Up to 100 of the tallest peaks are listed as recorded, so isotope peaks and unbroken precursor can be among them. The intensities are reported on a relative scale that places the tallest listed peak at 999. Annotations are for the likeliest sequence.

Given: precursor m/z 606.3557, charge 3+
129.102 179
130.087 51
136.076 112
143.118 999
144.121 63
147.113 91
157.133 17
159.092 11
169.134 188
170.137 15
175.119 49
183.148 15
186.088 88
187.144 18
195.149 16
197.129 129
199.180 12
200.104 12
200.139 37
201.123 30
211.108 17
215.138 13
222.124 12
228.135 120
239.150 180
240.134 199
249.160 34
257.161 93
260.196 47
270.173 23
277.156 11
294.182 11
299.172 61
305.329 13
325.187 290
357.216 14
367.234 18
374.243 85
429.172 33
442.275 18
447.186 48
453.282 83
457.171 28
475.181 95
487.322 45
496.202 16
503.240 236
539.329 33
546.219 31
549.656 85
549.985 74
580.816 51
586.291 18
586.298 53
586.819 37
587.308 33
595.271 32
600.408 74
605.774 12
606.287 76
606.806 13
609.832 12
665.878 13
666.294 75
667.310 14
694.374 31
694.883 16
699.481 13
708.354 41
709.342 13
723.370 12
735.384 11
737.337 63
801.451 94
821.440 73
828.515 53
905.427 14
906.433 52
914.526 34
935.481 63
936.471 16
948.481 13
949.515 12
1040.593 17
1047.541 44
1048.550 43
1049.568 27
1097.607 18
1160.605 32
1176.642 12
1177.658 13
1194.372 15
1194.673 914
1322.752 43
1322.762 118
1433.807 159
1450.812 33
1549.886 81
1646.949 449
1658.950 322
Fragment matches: 147.113 is y1 | 260.196 is y2 | 374.243 is y3 | 487.322 is y4 | 600.408 is y5 | 699.481 is y6 | 828.515 is y7 | 1040.593 is y9 | 1097.607 is y10 | 1194.673 is y11 | 1322.762 is y12 | 1450.812 is y13 | 1549.886 is y14 | 1646.949 is y15 | 549.656 is y15+++ | 367.234 is b3 | 665.878 is b12++ | 129.102 is y1-H2O | 130.087 is y1-NH3 | 357.216 is y3-NH3 | 1176.642 is y11-H2O | 1177.658 is y11-NH3 | 1433.807 is y13-NH3 | 143.118 is a1 | 169.134 is int. PV-CO | 197.129 is int. PV | 200.139 is int. VQ-CO | 228.135 is int. VQ | 257.161 is int. QK | 325.187 is int. PVQ | 453.282 is int. PVQK | 496.202 is int. PGPDE | 595.271 is int. PGPDEV | 144.121 is a1 isotope | 170.137 is int. PV-CO isotope | 549.985 is y15+++ isotope
Assignment: [+57.0215]-IPVQKPGPDEVLINIK (prob. 90%)
Calculated monoisotopic mass: 1816.0458 Da
Explained intensity: 62%
Backbone bonds with an ion: 14 of 15
Protein: alcohol dehydrogenase (BJF96_g4110, A0A2J8CIU0)
Precursor neutral mass: 1816.045 Da

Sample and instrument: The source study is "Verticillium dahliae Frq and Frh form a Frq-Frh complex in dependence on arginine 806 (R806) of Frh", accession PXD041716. The sample was prepared from Verticillium dahliae JR2. Sample conditions: strain: JR2; material: mycelium; medium: simulated xylem medium; time: 2 days; extract: GFP pull-down eluate. Digest: trypsin. These spectra were measured on Q Exactive HF. Fragment m/z values are singly charged equivalents where a charge could be assigned, and as recorded otherwise.